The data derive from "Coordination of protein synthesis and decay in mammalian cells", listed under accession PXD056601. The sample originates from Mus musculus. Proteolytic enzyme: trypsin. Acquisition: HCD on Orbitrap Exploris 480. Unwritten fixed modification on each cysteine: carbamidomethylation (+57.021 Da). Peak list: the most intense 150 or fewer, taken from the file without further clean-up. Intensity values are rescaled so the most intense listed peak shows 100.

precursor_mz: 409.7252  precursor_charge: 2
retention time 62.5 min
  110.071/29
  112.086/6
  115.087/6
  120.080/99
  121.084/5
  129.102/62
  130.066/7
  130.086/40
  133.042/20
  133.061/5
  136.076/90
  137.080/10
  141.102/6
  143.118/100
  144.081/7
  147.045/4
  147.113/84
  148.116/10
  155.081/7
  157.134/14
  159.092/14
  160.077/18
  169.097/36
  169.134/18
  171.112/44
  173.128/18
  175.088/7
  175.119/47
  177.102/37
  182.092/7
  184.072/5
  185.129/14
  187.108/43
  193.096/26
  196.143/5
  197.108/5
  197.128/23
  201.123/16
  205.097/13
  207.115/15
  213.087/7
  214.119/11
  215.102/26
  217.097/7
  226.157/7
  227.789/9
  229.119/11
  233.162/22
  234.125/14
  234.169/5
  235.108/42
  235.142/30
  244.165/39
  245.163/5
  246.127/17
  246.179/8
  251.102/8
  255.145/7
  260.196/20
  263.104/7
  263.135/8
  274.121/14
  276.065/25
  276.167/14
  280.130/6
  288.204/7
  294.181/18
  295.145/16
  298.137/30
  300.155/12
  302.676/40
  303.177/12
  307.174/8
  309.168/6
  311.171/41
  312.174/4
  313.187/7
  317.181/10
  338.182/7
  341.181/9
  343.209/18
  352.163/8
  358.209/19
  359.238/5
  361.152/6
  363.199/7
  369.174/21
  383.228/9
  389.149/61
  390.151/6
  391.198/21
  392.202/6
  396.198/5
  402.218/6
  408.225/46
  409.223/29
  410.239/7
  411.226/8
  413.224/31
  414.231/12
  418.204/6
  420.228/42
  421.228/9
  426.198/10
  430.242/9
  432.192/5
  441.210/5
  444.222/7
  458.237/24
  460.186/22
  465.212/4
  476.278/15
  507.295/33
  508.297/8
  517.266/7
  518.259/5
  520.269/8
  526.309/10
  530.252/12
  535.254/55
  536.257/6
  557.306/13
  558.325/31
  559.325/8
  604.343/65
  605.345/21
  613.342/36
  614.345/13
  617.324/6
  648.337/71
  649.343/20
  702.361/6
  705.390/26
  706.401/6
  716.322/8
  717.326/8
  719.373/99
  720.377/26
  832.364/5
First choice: VALDCIK (near certain)
Molecular formula: C35H63N9O11S
Calculated mass: 817.4368 Da
Mass error: -1.1 ppm
Intensity explained: 30%
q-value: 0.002
Protein: Golgi-specific brefeldin A-resistance guanine nucleotide exchange factor 1 (Gbf1, Q6DFZ1)
Protein's organism: Mus musculus
Neutral mass: 817.436 Da
Fragment assignments: 143.118 a2 | 719.373 y6 | 147.113 y1 | 648.337 y5 | 129.102 y1-H2O | 389.149 int LDC | 535.254 y4 | 171.112 b2 | 420.228 y3 | 130.086 y1-NH3 | 720.377 y6 iso1 | 460.186 int ALDC | 260.196 y2 | 133.042 immonium C(cam) | 649.343 y5 iso1 | 300.155 int ALD | 148.116 y1 iso1 | 421.228 y3 iso1 | 536.257 y4 iso1 | 390.151 int LDC iso1 | 402.218 y3-H2O